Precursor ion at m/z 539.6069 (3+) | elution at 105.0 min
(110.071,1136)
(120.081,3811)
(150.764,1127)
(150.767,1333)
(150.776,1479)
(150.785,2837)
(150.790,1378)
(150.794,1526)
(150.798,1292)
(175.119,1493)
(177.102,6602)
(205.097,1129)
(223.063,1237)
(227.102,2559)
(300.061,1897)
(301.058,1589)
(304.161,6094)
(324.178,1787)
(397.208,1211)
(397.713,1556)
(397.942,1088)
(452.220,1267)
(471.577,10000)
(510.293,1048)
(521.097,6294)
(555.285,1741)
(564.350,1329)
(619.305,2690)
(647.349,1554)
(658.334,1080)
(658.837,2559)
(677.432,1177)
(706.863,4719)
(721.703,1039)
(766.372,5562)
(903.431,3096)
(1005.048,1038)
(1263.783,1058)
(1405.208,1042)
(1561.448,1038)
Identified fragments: 175.119: y1 +R; 304.161: y2 +E; 619.305: y5 +VTD; 766.372: y6 +F; 903.431: y7 +H; 452.220: y7++; 658.334: y11++; 706.863: y12++ +P; 471.577: y12+++; 205.097: b2 +GF; 177.102: a2; 227.102: internal PE; 397.208: internal PEVA; 510.293: internal PEVAL; 647.349: internal PEVALH; 110.071: imm H; 120.081: imm F
Best match: GFPEVALHFVTDER
Assignment confidence: near certain
Formula: C74H109N19O22
Theoretical neutral mass: 1615.7995 Da
Precursor error: -0.4 ppm
Cleavages seen: 7 of 13
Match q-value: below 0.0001
Protein match: Coatomer subunit alpha (CHLRE_13g565850v5, A0A2K3CZA0)
Protein's organism: Chlamydomonas reinhardtii

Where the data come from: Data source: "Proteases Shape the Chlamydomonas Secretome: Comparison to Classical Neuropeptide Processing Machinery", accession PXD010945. The biological source of the sample is Chlamydomonas reinhardtii. Soluble secretome of mating Chlamydomonas reinhardtii gametes (plus and minus mixed) was analysed to find proteases and cleaved extracellular matrix proteins such as pherophorins. Proteins were fractionated by SDS-PAGE gel slices and identified by LC-MS/MS. Runs are replicate secretome preparations without a comparison between conditions. Experimental condition: material: soluble secretome of mating gametes; extract: SDS-PAGE gel slice, tryptic digest. The enzyme used for digestion was trypsin. The peptides were measured on Orbitrap Fusion.